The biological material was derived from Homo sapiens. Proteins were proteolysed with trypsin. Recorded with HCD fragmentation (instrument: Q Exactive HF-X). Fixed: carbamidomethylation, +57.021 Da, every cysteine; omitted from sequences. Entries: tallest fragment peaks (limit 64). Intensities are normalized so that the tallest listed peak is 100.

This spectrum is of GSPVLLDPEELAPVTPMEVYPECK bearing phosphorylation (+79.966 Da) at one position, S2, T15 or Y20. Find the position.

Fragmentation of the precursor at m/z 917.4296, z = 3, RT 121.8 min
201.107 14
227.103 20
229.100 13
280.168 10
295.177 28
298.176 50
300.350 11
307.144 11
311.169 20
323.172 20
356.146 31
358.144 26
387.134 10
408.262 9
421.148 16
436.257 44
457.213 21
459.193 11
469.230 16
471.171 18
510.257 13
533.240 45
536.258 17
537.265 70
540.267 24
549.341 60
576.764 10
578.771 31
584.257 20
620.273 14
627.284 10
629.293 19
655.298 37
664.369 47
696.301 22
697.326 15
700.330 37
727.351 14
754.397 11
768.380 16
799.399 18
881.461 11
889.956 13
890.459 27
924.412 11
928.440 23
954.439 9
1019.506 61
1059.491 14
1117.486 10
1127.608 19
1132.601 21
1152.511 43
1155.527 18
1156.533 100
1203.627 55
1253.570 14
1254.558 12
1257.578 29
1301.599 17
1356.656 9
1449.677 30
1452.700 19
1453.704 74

S2 fits b4+ at 421.148, b12+ at 1301.599 and y12+ at 1449.677; the alternative, T15, fails to. Placement on S2 fits y5+ at 696.301, y9+ at 1152.511 and y12+ at 1449.677; placement on Y20 does not. The modification lies on S2, hence GS[Phospho]PVLLDPEELAPVTPMEVYPECK.

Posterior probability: 99%
Peak annotations:
- y2+, 307.144
- y4+, 533.240
- y5+, 696.301
- y7+, 924.412
- y9+, 1152.511
- y9++, 576.764
- y10+, 1253.570
- y10++, 627.284
- y12+, 1449.677
- b4+, 421.148
- b10+, 1117.486
- b12+, 1301.599
- b4-H3PO4+, 323.172
- b5-H3PO4+, 436.257
- b6-H3PO4+, 549.341
- b7-H3PO4+, 664.369
- b9-H3PO4+, 890.459
- b10-H3PO4+, 1019.506
- b11-H3PO4+, 1132.601
- b12-H3PO4+, 1203.627
- internal PVT-H2O, 280.168
- internal PVT, 298.176
- internal PEE, 356.146
- internal PME, 358.144
- internal PEC, 387.134
- internal PMEV, 457.213
- internal TPME, 459.193
- internal PEEL, 469.230
- internal DPEE, 471.171
- internal PEELA, 540.267
- internal PMEVY, 620.273